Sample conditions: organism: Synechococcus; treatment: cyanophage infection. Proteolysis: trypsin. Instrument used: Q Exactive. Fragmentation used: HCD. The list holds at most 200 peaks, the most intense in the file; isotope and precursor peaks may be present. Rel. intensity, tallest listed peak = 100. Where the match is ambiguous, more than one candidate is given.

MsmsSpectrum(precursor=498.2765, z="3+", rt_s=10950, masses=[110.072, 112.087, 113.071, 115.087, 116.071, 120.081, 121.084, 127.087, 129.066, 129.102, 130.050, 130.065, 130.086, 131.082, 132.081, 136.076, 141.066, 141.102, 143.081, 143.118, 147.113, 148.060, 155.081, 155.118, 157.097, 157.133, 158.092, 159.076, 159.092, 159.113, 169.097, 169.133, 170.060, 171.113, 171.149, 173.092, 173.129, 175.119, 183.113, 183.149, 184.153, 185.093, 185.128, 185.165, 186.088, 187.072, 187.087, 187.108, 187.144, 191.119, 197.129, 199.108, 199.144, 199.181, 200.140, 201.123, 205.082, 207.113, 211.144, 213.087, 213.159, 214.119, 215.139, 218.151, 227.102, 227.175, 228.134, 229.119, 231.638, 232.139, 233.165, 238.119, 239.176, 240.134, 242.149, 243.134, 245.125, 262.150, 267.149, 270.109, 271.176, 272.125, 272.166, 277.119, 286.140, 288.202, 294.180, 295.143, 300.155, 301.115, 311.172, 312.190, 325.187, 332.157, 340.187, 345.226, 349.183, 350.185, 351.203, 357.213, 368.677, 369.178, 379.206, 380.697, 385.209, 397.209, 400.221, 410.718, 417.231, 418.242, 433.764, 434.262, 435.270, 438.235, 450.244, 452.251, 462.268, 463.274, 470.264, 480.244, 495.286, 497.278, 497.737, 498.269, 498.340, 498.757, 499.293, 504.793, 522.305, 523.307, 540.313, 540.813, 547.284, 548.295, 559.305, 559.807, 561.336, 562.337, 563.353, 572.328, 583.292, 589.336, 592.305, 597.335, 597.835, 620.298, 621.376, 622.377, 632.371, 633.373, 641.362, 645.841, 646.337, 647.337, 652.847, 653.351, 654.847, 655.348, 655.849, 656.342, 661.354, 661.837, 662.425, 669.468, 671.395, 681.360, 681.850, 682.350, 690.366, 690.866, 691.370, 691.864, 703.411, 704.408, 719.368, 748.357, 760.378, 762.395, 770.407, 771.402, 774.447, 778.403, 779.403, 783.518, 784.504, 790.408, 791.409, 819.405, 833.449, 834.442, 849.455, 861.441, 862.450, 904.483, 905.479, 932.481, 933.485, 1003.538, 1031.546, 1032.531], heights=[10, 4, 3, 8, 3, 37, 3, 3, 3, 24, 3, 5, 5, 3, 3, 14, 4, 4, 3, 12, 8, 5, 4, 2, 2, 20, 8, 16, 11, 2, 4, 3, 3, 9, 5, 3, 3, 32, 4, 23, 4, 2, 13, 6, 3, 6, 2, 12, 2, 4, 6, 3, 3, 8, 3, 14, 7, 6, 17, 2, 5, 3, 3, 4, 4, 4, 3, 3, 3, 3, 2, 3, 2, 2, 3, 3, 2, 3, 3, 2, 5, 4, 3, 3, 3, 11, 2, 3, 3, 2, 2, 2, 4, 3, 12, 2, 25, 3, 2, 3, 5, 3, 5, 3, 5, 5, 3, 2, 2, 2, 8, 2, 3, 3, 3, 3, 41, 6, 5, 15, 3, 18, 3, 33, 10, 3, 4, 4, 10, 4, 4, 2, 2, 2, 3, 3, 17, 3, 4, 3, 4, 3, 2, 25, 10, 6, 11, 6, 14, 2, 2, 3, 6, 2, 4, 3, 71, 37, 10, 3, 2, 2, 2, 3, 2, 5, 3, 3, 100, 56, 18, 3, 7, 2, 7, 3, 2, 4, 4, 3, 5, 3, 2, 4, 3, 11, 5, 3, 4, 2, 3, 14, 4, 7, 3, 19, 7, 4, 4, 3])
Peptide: no reliable match